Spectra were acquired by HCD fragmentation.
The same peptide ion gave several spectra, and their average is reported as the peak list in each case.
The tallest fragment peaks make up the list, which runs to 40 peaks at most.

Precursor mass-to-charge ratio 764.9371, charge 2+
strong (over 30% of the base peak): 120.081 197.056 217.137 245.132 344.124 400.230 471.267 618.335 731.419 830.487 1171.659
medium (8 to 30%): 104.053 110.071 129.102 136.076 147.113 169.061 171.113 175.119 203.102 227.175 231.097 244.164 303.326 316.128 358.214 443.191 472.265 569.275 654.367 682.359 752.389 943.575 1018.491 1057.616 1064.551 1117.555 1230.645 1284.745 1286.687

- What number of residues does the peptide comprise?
  13 residues.

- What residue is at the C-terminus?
  Arginine, i.e. R.

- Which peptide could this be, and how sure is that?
  MLLNNLVIFAPQR (99%)

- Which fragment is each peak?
  y1 = 175.119, y3 = 400.230, y4 = 471.267, y5 = 618.335, y6 = 731.419, y7 = 830.487, y8 = 943.575, y9 = 1057.616, y10 = 1171.659, y11 = 1284.745, b2 = 245.132, b3 = 358.214, b5-NH3 = 569.275, b6-NH3 = 682.359, a2 = 217.137, LL internal = 227.175, imm(M) = 104.053, imm(F) = 120.081, y4 iso1 = 472.265

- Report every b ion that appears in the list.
  b2 and b3.

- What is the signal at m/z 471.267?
  The signal at m/z 471.267 is annotated y4: the last 4 residues (APQR), charge 1+.